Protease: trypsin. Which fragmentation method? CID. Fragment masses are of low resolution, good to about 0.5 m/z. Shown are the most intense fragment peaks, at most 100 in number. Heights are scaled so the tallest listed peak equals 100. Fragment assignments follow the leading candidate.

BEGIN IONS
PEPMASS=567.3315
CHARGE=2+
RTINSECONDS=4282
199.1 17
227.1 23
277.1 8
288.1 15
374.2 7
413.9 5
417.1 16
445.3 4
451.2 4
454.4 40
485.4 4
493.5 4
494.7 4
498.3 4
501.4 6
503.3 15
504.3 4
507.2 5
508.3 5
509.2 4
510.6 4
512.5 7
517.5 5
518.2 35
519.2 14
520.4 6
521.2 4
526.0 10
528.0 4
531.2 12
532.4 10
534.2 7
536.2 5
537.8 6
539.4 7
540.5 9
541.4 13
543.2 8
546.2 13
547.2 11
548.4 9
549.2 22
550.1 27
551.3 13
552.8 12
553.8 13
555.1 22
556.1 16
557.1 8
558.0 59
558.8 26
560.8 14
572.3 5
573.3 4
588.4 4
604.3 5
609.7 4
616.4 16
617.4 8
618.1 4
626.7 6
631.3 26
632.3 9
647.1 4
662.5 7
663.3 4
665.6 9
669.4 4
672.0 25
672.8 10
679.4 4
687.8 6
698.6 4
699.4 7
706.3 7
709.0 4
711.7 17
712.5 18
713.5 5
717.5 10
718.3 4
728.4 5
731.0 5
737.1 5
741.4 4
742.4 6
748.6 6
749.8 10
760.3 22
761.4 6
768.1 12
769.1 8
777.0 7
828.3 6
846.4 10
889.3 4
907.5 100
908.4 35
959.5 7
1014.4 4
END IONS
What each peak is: 288.1 y2 | 417.1 y3 | 518.2 y4 | 631.3 y5 | 760.3 y6 | 907.5 y7 | 454.4 y7²⁺ | 227.1 b2 | 374.2 b3 | 503.3 b4 | 616.4 b5 | 717.5 b6 | 846.4 b7 | 959.5 b8 | 742.4 y6-H2O | 889.3 y7-H2O | 699.4 b6-H2O | 828.3 b7-H2O | 199.1 a2 | 558.0 parent-H2O²⁺ | 504.3 b4 iso1 | 519.2 y4 iso1 | 617.4 b5 iso1 | 632.3 y5 iso1 | 718.3 b6 iso1 | 761.4 y6 iso1 | 908.4 y7 iso1
Proposed sequence: LLFELTELR
Conf.: 99%
Mods: none | Error: -0.7 ppm | Share of listed intensity explained: 46% | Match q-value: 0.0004 | Measured neutral mass: 1132.648 Da